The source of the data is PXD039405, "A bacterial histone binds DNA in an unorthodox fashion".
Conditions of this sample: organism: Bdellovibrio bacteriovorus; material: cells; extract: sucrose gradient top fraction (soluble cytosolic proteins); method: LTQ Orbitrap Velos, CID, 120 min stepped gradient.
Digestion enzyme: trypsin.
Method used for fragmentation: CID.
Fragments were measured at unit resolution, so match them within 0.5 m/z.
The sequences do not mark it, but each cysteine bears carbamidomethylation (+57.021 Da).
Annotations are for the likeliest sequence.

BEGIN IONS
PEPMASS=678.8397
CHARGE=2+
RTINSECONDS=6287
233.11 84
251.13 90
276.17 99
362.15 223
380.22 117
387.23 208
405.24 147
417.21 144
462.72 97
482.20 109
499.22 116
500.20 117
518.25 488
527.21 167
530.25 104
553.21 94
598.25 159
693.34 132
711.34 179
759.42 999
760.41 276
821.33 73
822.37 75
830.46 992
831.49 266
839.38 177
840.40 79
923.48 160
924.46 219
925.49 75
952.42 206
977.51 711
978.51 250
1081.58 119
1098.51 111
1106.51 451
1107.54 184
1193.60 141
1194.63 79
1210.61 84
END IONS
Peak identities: 276.17 [y2 +EK], 405.24 [y3 +E], 518.25 [y4 +L], 759.42 [y6 +LQ], 830.46 [y7 +A], 977.51 [y8 +F], 1106.51 [y9 +E], 1193.60 [y10 +S], 251.13 [b2 +YS], 527.21 [b4 +EF], 598.25 [b5 +A], 711.34 [b6 +L], 839.38 [b7 +Q], 952.42 [b8 +L], 1081.58 [b9 +E], 1210.61 [b10 +E], 387.23 [y3-H2O], 500.20 [y4-H2O], 233.11 [b2-H2O], 362.15 [b3-H2O], 693.34 [b6-H2O], 821.33 [b7-H2O], 822.37 [b7-NH3], 499.22 [a4], 924.46 [a8], 380.22 [b3 or y6^2+], 760.41 [y6 iso1], 831.49 [y7 iso1], 840.40 [b7 iso1], 978.51 [y8 iso1], 1107.54 [y9 iso1], 1194.63 [y10 iso1]
First choice: YSEFALQLEEK
ID confidence: confident
Modifications: none
Formula: C62H93N13O21
Explained intensity: 90%
Bonds covered: 10 of 10
Species: Bdellovibrio bacteriovorus